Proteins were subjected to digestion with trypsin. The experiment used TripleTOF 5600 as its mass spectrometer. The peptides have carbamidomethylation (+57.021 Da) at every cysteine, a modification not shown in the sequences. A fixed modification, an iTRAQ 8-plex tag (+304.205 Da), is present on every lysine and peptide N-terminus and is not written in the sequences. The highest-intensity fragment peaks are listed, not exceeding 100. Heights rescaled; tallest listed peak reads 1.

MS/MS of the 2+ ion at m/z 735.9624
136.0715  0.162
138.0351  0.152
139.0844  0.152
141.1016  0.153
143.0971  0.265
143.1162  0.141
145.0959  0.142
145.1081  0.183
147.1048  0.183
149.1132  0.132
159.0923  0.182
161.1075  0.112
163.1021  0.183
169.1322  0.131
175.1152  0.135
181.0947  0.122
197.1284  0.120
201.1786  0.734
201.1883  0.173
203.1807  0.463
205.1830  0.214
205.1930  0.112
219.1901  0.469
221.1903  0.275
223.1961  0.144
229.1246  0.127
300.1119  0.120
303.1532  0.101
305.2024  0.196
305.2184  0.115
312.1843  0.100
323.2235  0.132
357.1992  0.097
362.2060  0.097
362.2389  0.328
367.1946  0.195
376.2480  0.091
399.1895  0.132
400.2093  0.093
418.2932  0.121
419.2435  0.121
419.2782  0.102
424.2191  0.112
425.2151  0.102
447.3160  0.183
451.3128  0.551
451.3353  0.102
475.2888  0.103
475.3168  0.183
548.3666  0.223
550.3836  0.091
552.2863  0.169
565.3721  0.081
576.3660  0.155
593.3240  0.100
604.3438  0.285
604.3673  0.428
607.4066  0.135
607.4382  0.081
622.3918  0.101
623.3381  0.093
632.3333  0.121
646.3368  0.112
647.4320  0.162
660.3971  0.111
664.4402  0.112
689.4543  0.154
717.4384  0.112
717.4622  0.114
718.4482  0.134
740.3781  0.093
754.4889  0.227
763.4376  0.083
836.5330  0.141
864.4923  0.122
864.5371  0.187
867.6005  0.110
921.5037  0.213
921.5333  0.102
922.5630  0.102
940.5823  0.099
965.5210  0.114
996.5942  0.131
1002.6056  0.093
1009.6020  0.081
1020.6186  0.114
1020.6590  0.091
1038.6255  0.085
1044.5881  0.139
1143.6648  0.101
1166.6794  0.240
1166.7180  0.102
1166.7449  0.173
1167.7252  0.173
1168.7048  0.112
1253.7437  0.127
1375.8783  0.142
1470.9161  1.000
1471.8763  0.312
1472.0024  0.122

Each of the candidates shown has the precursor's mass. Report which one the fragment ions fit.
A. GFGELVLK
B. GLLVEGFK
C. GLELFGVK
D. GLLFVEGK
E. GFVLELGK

C, GLELFGVK.

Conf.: firm, 99%
Marked peaks: y1 (451.3128), y2 (550.3836), y3 (607.4066), y4 (754.4889), y6 (996.5942), b1 (362.2389), b2 (475.3168), b3 (604.3673), b4 (717.4384), b6 (921.5333), b7 (1020.6186), b7-H2O (1002.6056), a2 (447.3160), a3 (576.3660), precursor (1470.9161)